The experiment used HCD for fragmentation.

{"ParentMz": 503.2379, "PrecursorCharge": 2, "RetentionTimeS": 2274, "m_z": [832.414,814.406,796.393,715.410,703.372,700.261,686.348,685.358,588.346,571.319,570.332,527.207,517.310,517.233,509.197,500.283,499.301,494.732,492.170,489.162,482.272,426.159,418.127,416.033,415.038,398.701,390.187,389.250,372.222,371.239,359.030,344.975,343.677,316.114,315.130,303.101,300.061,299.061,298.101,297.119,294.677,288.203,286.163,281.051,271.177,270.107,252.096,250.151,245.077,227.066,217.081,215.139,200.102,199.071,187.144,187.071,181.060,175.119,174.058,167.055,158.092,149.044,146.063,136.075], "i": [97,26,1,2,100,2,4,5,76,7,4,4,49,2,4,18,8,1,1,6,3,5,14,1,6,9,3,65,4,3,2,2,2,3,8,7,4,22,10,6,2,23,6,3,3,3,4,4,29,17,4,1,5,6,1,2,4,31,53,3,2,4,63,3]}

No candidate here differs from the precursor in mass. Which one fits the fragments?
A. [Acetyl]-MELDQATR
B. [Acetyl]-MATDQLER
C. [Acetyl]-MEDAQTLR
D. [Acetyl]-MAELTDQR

Option: C; peptide: [Acetyl]-MEDAQTLR. Count the b and y ions that match: 5 for A, 3 for B, 12 for C and 3 for D.

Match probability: 0.99
What each peak is:
ion	m/z
a1	146.063
y1-NH3	158.092
b1	174.058
y1	175.119
int. DA	187.071
int. TL-CO	187.144
int. AQ	200.102
int. TL	215.139
int. ED-CO	217.081
int. ED-H2O	227.066
int. ED	245.077
y4-H2O 2+	250.151
y2-NH3	271.177
y5-NH3 2+	286.163
y2	288.203
y5 2+	294.677
int. EDA-H2O	298.101
b2	303.101
int. DAQ	315.130
int. EDA	316.114
y6-NH3 2+	343.677
y3-H2O	371.239
y3-NH3	372.222
y3	389.250
b3	418.127
b4	489.162
y4-H2O	499.301
y4-NH3	500.283
y4	517.310
y5-H2O	570.332
y5-NH3	571.319
y5	588.346
y6-H2O	685.358
y6-NH3	686.348
b6-H2O	700.261
y6	703.372
y7-H2O	814.406
y7	832.414